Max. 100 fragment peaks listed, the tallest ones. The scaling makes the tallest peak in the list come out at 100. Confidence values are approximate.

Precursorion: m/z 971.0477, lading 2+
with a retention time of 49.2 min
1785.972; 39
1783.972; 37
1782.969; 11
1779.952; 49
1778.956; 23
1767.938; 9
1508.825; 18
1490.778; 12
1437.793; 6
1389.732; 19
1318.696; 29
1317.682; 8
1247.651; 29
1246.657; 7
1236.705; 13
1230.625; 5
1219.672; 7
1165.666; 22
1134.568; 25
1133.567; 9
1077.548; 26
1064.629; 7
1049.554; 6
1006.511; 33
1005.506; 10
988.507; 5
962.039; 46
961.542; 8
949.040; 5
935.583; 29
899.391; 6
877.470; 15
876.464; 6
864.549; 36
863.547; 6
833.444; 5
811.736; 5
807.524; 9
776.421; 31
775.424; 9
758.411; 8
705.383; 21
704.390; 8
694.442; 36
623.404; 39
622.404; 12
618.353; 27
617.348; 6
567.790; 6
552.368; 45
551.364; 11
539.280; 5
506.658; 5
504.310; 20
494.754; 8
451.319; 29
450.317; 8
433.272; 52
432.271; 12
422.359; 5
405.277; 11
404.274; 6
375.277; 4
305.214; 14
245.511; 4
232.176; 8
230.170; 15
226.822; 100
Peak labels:
433.272 b1+
962.039 p-H2O++
552.368 y2+
623.404 y3+
864.549 y6+
694.442 y4+
1006.511 b7+
776.421 b5+
451.319 y1+
1247.651 b10+
1318.696 b11+
935.583 y7+
618.353 b3+
1077.548 b8+
1134.568 b9+
1165.666 y9+
705.383 b4+
504.310 b2+
1389.732 b12+
1508.825 y13+
877.470 b6+
305.214 intact tag
1236.705 y10+
1490.778 b13+
405.277 a1+
807.524 y5+
758.411 b5-H2O+
1064.629 y8+
1219.672 y10-NH3+
1437.793 y12+
1049.554 a8+
988.507 b7-H2O+
1230.625 b10-NH3+
Likeliest peptide: (+304.21)-QANSATEAGLAATK(+304.21) 0.99
Mods: a TMTpro tag on the N-terminus and a TMTpro tag on K14
Elemental formula: C70[13C]14H143N19[15N]4O28
Theoretical neutral mass: 1940.0824 Da
Bond coverage: 13 of 13
Order not shown by the fragments: none

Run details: The sample under study is from Bdellovibrio bacteriovorus HD100. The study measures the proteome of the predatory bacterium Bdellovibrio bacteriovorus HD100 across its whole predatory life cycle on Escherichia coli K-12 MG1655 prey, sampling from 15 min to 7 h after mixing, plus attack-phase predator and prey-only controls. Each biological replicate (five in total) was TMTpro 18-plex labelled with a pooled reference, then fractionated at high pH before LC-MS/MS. Conditions of this sample: strain: HD100 and K-12 MG1655; material: cell pellet; genotype: wild type; medium: Ca/HEPES buffer. Protein cleavage by trypsin. Acquired on Orbitrap Fusion Lumos.